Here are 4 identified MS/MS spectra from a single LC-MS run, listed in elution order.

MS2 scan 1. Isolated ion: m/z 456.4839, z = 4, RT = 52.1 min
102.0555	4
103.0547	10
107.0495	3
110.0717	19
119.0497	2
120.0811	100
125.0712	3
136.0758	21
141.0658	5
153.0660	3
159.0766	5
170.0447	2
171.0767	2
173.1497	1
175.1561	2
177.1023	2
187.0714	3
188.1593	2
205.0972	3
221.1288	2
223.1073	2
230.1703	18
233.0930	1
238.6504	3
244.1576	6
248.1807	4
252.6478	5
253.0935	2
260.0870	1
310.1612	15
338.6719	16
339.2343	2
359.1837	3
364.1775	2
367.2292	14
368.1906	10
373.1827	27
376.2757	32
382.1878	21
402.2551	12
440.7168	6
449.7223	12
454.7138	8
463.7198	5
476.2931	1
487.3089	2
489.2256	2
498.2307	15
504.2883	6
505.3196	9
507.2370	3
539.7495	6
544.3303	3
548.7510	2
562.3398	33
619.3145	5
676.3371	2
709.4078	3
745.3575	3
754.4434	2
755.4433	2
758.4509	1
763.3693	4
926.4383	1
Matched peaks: 376.28 = y1 +K[TMT6plex]; 505.32 = y2 +E; 562.34 = y3 +G; 709.41 = y4 +F; 367.23 = b1 +[TMT6plex]-H; 504.29 = b2 +H; 252.65 = b2(2+); 619.31 = b3 +D; 310.16 = b3(2+); 676.34 = b4 +G; 338.67 = b4(2+); 763.37 = b5 +S; 382.19 = b5(2+); 926.44 = b6 +Y; 463.72 = b6(2+); 507.24 = b7(2+) +S; 487.31 = y2-18; 244.16 = y2-18(2+); 544.33 = y3-18; 745.36 = b5-18; 373.18 = b5-18(2+); 454.71 = b6-18(2+); 498.23 = b7-18(2+); 548.75 = b8-18(2+); 339.23 = a1; 476.29 = a2; 159.08 = internal-GE-28; 177.10 = internal-FG-28; 187.07 = internal-GE; 205.10 = internal-FG; 253.09 = internal-HD; 260.09 = internal-DGS; 102.06 = imm E; 110.07 = imm H; 120.08 = imm F; 136.08 = imm Y; 230.17 = cleaved tag
Matches:
  [TMT6plex]-HHDGSYSTFGEK[TMT6plex] (prob. 0.99)
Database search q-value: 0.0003
From protein: Alpha-2-macroglobulin (A2M, A0ABI7YCN6)

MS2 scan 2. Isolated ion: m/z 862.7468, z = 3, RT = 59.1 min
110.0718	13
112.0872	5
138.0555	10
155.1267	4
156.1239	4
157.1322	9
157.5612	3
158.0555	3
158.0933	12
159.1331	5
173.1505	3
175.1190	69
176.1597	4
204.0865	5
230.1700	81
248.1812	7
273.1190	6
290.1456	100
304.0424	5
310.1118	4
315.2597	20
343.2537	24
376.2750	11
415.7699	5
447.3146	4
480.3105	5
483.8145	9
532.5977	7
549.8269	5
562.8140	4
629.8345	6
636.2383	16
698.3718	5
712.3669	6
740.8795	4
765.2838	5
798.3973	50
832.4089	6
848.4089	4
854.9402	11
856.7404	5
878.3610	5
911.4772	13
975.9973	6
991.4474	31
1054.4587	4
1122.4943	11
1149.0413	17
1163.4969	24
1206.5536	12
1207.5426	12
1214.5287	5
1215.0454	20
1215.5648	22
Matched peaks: 175.12 = y1 +R; 290.15 = y2 +D; 636.24 = y5 +C[Carbamidomethyl]AD; 765.28 = y6 +E; 878.36 = y7 +L; 991.45 = y8 +L; 1163.50 = y10 +GD; 1122.49 = y16(2+); 343.25 = b1 +[TMT6plex]-I; 480.31 = b2 +H; 483.81 = b4(2+) +K[TMT6plex]E; 712.37 = b7(2+) +C[Carbamidomethyl]C[Carbamidomethyl]H; 740.88 = b8(2+) +G; 798.40 = b9(2+) +D; 854.94 = b10(2+) +L; 911.48 = b11(2+) +L; 976.00 = b12(2+) +E; 1149.04 = b15(2+) +C[Carbamidomethyl]AD; 1206.55 = b16(2+) +D; 158.09 = y1-17; 273.12 = y2-17; 310.11 = y5-17(2+); 315.26 = a1; 856.74 = parent-18(3+); 110.07 = imm H; 112.09 = imm R-17; 230.17 = cleaved tag
Matches:
  [TMT6plex]-IHK[TMT6plex]EC[Carbamidomethyl]C[Carbamidomethyl]HGDLLEC[Carbamidomethyl]ADDR (prob. 0.99)
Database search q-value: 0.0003
From protein: Albumin (ALB, P49064)

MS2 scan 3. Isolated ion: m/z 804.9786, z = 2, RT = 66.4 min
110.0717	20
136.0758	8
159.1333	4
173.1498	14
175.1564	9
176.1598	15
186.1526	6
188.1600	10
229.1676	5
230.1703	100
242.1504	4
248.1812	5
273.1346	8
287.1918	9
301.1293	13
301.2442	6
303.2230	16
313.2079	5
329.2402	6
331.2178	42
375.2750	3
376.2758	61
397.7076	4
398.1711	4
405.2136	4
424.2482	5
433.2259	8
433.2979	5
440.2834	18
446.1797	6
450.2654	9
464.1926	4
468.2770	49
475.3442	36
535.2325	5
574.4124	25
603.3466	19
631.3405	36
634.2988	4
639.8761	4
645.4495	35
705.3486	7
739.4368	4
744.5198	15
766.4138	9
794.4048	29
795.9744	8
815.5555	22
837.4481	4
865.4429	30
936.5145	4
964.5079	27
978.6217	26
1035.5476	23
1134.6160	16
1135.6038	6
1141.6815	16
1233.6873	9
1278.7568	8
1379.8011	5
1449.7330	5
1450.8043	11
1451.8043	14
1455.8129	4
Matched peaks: 376.28 = y1 +K[TMT6plex]; 475.34 = y2 +V; 574.41 = y3 +V; 645.45 = y4 +A; 744.52 = y5 +V; 815.56 = y6 +A; 978.62 = y7 +Y; 1141.68 = y8 +Y; 639.88 = y9(2+) +H; 331.22 = b1 +[TMT6plex]-T; 468.28 = b2 +H; 631.34 = b3 +Y; 794.40 = b4 +Y; 865.44 = b5 +A; 433.23 = b5(2+); 964.51 = b6 +V; 1035.55 = b7 +A; 1134.62 = b8 +V; 1233.69 = b9 +V; 450.27 = b2-18; 303.22 = a1; 440.28 = a2; 603.35 = a3; 766.41 = a4; 837.45 = a5; 936.51 = a6; 795.97 = parent-18(2+); 242.15 = internal-AVA; 273.13 = internal-HY-28; 301.13 = internal-HY; 398.17 = internal-YYA; 405.21 = internal-YAVA; 464.19 = internal-HYY; 535.23 = internal-HYYA; 110.07 = imm H; 136.08 = imm Y; 230.17 = cleaved tag
Matches:
  [TMT6plex]-THYYAVAVVK[TMT6plex] (prob. 0.99)
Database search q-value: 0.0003

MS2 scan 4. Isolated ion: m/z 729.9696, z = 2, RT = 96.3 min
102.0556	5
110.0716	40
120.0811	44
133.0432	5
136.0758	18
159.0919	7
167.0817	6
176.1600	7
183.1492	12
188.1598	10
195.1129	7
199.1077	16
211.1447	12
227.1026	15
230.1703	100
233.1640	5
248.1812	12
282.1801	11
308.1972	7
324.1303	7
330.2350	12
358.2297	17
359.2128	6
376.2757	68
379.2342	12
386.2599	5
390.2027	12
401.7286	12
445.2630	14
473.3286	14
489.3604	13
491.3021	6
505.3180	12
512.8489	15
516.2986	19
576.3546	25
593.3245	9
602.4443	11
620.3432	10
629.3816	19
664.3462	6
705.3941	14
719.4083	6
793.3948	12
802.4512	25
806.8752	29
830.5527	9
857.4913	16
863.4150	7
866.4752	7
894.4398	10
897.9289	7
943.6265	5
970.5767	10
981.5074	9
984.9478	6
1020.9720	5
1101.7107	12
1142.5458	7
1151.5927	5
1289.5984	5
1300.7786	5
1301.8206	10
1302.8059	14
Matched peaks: 376.28 = y1 +K[TMT6plex]; 489.36 = y2 +L; 602.44 = y3 +L; 830.55 = y5 +VE; 1101.71 = y8 +SAL; 358.23 = b1 +[TMT6plex]-Q; 445.26 = b2 +S; 516.30 = b3 +A; 629.38 = b4 +L; 857.49 = b6 +VE; 970.58 = b7 +L; 330.24 = a1; 102.06 = imm E; 230.17 = cleaved tag
Matches:
  [TMT6plex]-QSALVELLK[TMT6plex] (prob. 0.99)
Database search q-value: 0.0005
From protein: Albumin (ALB, P49064)

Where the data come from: The origin of the sample is Felis catus. Sample details: material: serum. Proteolysis: trypsin. Acquisition was done on Q Exactive.